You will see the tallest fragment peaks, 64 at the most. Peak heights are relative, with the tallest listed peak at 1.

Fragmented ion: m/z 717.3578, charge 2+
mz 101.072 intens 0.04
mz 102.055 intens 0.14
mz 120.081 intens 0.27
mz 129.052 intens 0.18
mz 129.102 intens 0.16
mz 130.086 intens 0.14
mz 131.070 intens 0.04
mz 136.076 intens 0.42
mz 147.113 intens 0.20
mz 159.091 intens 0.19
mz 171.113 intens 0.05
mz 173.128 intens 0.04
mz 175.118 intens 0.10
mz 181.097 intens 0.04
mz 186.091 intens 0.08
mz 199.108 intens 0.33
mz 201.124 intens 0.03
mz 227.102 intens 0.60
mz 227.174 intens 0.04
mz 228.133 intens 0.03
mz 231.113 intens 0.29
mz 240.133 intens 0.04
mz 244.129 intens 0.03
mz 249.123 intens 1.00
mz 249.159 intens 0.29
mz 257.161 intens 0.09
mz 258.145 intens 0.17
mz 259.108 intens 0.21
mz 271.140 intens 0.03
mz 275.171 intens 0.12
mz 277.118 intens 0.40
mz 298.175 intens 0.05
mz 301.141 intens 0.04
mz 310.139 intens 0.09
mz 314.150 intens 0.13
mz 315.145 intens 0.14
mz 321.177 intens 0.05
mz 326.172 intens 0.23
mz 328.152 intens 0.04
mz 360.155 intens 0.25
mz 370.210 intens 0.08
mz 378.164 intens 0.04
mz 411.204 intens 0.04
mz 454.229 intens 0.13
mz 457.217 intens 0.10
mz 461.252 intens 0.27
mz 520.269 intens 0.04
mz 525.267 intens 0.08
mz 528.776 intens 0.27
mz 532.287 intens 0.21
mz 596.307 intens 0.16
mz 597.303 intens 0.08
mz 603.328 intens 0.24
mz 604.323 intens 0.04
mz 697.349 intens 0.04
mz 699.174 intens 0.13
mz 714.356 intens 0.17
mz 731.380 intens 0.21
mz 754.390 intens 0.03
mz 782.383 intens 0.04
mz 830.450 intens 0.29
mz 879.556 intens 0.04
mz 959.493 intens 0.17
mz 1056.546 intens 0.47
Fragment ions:
147.11 y1
275.17 y2
461.25 y3
532.29 y4
603.33 y5
731.38 y6
830.45 y7
959.49 y8
1056.55 y9
528.78 y9(2+)
277.12 b2
378.16 b3
129.10 y1-H2O
130.09 y1-NH3
257.16 y2-H2O
258.15 y2-NH3
714.36 y6-NH3
259.11 b2-H2O
360.16 b3-H2O
102.06 a1
249.12 a2
171.11 TP-CO internal
181.10 TP-H2O internal
199.11 TP internal
227.10 PE internal
228.13 VQ internal
271.14 QAA internal
310.14 TPE-H2O internal
315.15 WQ internal
326.17 PEV internal
328.15 TPE internal
370.21 VQAA internal
454.23 PEVQ internal
457.22 QAAW internal
525.27 PEVQA internal
596.31 PEVQAA internal
101.07 imm Q
120.08 imm F
159.09 imm W
Call: EFTPEVQAAWQK [secure]
Monoisotopic mass: 1432.6987 Da
Precursor error: +1.7 ppm
Cleavages seen: 10 of 11
From protein: Hemoglobin subunit epsilon (HBE1, P02100)
Location: 122-133
Neutral mass: 1432.701 Da
Order taken from the database: E1-F2

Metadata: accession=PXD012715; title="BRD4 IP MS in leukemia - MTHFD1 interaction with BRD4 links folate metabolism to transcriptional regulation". The sample was prepared from Homo sapiens. Sample details: material: nuclear extract of leukemia cells; extract: BRD4 immunopurification, on-bead digest. The proteins were cleaved with trypsin. Instrument: Q Exactive (fragmentation by HCD).